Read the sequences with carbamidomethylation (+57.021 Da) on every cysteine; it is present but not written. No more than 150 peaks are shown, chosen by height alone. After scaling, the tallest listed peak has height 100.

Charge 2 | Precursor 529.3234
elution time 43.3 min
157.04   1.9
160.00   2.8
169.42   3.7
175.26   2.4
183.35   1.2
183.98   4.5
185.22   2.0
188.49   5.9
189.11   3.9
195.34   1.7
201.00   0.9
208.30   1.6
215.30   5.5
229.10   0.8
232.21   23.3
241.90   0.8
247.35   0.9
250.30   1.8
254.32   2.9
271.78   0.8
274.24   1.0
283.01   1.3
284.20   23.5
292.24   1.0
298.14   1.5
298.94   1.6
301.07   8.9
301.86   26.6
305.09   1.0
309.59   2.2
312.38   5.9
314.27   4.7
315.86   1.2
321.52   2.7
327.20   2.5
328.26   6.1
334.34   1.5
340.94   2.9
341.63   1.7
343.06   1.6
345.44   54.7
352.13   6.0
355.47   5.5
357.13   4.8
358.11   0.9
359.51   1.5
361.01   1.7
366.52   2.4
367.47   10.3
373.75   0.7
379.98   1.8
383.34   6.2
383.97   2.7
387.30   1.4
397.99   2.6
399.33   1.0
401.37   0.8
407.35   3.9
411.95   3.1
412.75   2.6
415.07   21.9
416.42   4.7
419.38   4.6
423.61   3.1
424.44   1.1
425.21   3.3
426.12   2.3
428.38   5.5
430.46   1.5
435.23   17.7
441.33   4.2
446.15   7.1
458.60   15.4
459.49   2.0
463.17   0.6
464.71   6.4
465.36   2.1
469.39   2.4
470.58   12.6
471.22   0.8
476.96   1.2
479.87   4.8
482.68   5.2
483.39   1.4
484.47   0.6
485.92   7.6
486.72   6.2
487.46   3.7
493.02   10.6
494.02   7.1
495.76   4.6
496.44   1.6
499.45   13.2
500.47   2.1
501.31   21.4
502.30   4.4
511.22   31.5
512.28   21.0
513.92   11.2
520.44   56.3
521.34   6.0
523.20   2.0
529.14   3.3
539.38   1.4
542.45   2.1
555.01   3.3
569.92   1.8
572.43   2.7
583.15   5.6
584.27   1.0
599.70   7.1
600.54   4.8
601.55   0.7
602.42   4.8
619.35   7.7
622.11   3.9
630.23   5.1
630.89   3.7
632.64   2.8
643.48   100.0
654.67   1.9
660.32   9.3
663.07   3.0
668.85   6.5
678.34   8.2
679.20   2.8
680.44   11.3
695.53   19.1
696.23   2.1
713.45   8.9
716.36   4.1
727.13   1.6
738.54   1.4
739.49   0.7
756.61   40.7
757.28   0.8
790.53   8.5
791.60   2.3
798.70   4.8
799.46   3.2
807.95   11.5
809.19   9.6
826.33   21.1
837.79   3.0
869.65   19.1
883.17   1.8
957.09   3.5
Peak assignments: y1 at 175.26, y2 at 232.21, y3 at 345.44, y4 at 458.60, y6 at 643.48, y7 at 756.61, y8 at 869.65, y8^2+ at 435.23, b2 at 189.11, b7 at 713.45, b3-H2O at 284.20, b7-H2O at 695.53, precursor-H2O^2+ at 520.44, y4 iso1 at 459.49
Sequence: STLINALLGR
Estimated confidence: firm, 99%
Modifications: none
Error: +2.9 ppm
Matched intensity: 39%
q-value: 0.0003
Residues the ladder does not order: S1-T2, N5-A6

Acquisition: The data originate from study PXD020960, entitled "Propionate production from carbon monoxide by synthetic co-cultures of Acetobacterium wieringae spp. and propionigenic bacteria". Organisms in this study: Acetobacterium wieringae and Anaerotignum neopropionicum DSM 3847. Cell pellets lysed in SDS buffer with sonication; 60 µg protein run shortly on SDS-PAGE, lane cut into four slices, reduced, alkylated, in-gel trypsin digested, C18 cleanup; nanoLC C18 reversed phase, LTQ-Orbitrap XL positive mode, data-dependent CID MS/MS, label-free quantitation. Sample conditions: strain: Acetobacterium wieringae strain JM + Anaerotignum neopropionicum DSM 3847; material: cell pellet; treatment: carbon monoxide with 20 mM acetate; medium: basal medium with 1 mM formate, 0.1 g/L yeast extract, 20 mM acetate, CO/N2/CO2 (50:30:20) headspace; time: day 4; extract: SDS lysate, in-gel trypsin digest; fraction: gel slice 1. Digestion protease: trypsin. Peptides were fragmented with CID. Fragment masses are of low resolution, good to about 0.5 m/z.